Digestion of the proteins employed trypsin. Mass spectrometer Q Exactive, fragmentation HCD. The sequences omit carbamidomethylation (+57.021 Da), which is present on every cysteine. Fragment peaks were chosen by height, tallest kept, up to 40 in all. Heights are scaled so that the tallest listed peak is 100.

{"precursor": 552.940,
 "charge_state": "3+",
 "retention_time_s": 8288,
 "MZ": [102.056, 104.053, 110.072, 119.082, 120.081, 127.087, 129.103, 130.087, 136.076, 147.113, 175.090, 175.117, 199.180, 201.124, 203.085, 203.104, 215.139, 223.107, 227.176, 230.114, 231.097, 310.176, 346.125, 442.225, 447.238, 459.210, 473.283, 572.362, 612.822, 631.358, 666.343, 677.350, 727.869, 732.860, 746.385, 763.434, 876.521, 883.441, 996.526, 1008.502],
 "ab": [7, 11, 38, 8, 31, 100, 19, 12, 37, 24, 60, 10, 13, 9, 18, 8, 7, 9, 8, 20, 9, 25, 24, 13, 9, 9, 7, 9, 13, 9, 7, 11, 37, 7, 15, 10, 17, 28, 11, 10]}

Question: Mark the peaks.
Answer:
147.11  y1
310.18  y2
447.24  y3
631.36  y5
746.39  y6
883.44  y7
442.23  y7++
996.53  y8
612.82  y10++
677.35  y11++
727.87  y12++
203.09  b2
129.10  y1-H2O
130.09  y1-NH3
175.09  a2
199.18  int(LL-CO)
203.10  int(TE-CO)
227.18  int(LL)
231.10  int(TE)
346.13  int(TED)
459.21  int(TEDL)
102.06  E immonium
104.05  M immonium
110.07  H immonium
136.08  Y immonium

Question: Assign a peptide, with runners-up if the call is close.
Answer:
  AMTEDLLHDLAHYK [confident, 99%]

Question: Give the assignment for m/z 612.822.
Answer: m/z: 612.822 | Ion: y10++ | Description: the last 10 residues (DLLHDLAHYK), charge 2+